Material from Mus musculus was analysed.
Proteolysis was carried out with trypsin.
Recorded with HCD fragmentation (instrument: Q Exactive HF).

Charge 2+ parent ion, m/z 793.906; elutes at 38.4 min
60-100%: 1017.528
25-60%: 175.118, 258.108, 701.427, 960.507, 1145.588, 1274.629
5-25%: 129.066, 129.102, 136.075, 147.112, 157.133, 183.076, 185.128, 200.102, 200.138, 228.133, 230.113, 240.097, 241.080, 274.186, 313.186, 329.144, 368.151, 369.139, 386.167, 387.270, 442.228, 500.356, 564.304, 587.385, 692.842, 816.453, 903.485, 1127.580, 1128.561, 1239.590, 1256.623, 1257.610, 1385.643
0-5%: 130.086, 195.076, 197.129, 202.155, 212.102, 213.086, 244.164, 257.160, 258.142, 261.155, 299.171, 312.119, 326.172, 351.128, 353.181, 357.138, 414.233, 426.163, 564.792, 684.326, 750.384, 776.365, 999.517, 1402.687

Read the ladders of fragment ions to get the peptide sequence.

Precursor at m/z 793.906 and 2+, hence neutral mass 1585.797 Da.

y ions, from the C-terminus, starting at water plus a proton (19.018):
y1 175.118: +156.100 = R
y2 274.186: +99.068 = V
y3 387.270: +113.084 = L/I
y4 500.356: +113.086 = L/I
y5 587.385: +87.029 = S
y6 701.427: +114.042 = N
y7 816.453: +115.026 = D
y8 903.485: +87.032 = S
y9 960.507: +57.022 = G
y10 1017.528: +57.021 = G
y11 1145.588: +128.060 = Q
y12 1274.629: +129.041 = E
y13 1402.687: +128.058 = Q
Gap from the last y ion to MH+: 184.12 = possibly A + L/I (order not shown)

The b ladder begins at 1.007 (a proton) and is read from the N-terminus:
b2 185.128: +184.121 = possibly A + L/I (order not shown)
b3 313.186: +128.058 = Q
b4 442.228: +129.042 = E
b 684.326: +242.098 = possibly N + Q (order not shown)

Reading, N- to C-terminus: <184.121>QEQGGSDNSLLVR (unresolved stretches are given as masses). Mass does not tell L from I, so L stands for either.

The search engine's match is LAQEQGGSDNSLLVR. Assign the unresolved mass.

184.121 = LA (calculated 184.121)
Calculated mass 1585.806 Da; observed 1585.797 Da.

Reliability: firm
Annotated peaks:
- a2, 157.133
- y1, 175.118
- b2, 185.128
- internal AQ, 200.102
- internal QE-CO, 230.113
- internal QE-H2O, 240.097
- y2-NH3, 257.160
- internal QE, 258.108
- y2, 274.186
- b3, 313.186
- internal AQE, 329.144
- internal QEQ, 386.167
- y3, 387.270
- a4, 414.233
- b4, 442.228
- y4, 500.356
- y5, 587.385
- b7, 684.326
- y13-H2O^2, 692.842
- y6, 701.427
- y7, 816.453
- y8, 903.485
- y9, 960.507
- y10-H2O, 999.517
- y10, 1017.528
- y11-H2O, 1127.580
- y11-NH3, 1128.561
- y11, 1145.588
- y12-H2O, 1256.623
- y12-NH3, 1257.610
- y12, 1274.629
- y13, 1402.687